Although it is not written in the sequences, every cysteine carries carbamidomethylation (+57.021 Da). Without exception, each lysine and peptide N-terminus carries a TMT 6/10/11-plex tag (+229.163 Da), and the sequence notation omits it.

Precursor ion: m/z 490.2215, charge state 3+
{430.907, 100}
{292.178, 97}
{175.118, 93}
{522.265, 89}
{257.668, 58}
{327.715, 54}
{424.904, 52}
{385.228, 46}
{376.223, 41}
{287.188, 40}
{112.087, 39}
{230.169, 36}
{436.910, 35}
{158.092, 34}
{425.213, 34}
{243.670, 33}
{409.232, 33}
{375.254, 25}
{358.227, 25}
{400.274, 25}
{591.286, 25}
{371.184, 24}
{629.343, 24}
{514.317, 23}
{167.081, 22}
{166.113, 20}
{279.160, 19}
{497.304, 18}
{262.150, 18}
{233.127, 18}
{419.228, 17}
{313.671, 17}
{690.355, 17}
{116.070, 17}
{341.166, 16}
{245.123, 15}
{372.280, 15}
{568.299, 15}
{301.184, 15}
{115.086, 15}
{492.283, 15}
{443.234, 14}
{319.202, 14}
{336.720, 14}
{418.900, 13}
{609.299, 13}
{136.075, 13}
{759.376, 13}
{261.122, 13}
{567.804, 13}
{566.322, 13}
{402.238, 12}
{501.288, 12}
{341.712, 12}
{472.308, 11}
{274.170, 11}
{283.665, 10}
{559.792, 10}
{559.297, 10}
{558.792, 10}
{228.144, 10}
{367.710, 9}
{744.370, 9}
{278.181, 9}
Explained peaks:
b3-H3PO4²⁺	292.178
y1	175.118
y4	522.265
b2²⁺	257.668
immonium R-NH3	112.087
tag ion	230.169
y1-NH3	158.092
y3	425.213
b1	358.227
y5-H3PO4	591.286
b2-NH3	497.304
y2	262.150
y6-H3PO4	690.355
b3²⁺	341.166
y2-NH3	245.123
immonium Y	136.075
b4-H3PO4²⁺	341.712
Candidate: QRS[+79.9663]VS[+79.9663]PYSR
Reliability: confident, 99%
Modified residues: phosphorylation on S3 and phosphorylation on S5
Molecular formula: C53[13C]4H96N17[15N]O23P2
Calculated monoisotopic mass: 1467.6475 Da
Precursor error: -3.3 ppm
Intensity explained: 39%
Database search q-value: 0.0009
Species: Homo sapiens

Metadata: The sample originates from Homo sapiens. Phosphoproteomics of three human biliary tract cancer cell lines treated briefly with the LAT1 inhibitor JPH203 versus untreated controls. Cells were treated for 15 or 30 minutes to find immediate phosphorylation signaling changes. Sample details: material: biliary tract cancer cells; strain: KKU-100; time: 15 min; extract: Fe(III)-IMAC phosphopeptide enrichment. Digested with trypsin. Measurements were performed with Q Exactive as the instrument.